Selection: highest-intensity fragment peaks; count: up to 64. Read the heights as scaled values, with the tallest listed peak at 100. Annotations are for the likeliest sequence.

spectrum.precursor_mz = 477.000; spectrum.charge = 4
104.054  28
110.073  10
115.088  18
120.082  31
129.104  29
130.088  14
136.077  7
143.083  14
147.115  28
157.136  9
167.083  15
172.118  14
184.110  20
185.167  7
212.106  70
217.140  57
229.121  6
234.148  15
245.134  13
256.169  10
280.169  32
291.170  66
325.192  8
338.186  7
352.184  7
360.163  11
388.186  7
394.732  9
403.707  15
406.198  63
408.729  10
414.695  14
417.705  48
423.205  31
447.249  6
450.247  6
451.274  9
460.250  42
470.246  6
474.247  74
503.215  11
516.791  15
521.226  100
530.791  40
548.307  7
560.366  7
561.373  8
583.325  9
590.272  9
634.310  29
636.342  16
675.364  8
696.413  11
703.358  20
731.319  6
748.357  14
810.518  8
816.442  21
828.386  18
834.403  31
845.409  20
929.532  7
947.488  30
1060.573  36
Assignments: 147.12 = y1 +K, 234.15 = y2 +S, 291.17 = y3 +G, 406.20 = y4 +D, 521.23 = y5 +D, 634.31 = y6 +I, 748.36 = y7 +N, 845.41 = y8 +P, 423.21 = y8^2, 245.13 = b2 +MI, 360.16 = b3 +D, 834.40 = b7, 417.71 = b7^2, 947.49 = b8 +L, 474.25 = b8^2, 1060.57 = b9 +L, 530.79 = b9^2, 636.34 = b11^2 +PN, 129.10 = y1-H2O, 130.09 = y1-NH3, 388.19 = y4-H2O, 503.22 = y5-H2O, 828.39 = y8-NH3, 414.70 = y8-NH3^2, 217.14 = a2, 184.11 = int PN-CO, 212.11 = int PN, 229.12 = int ID, 325.19 = int LPN, 338.19 = int LHS, 451.27 = int SHLL, 104.05 = immonium M, 110.07 = immonium H
ID: MIDLHSHLLPNIDDGSK
Probability correct: 99%
Calculated monoisotopic mass: 1903.9462 Da | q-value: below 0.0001 | Precursor neutral mass: 1903.971 Da

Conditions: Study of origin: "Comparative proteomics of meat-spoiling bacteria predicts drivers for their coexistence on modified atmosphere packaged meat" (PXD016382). Conditions of this sample: material: bacterial cells; medium: meat simulation medium; time: exponential growth phase. The enzyme used for digestion was trypsin. Tandem mass spectra were obtained on Q Exactive HF-X by means of HCD fragmentation.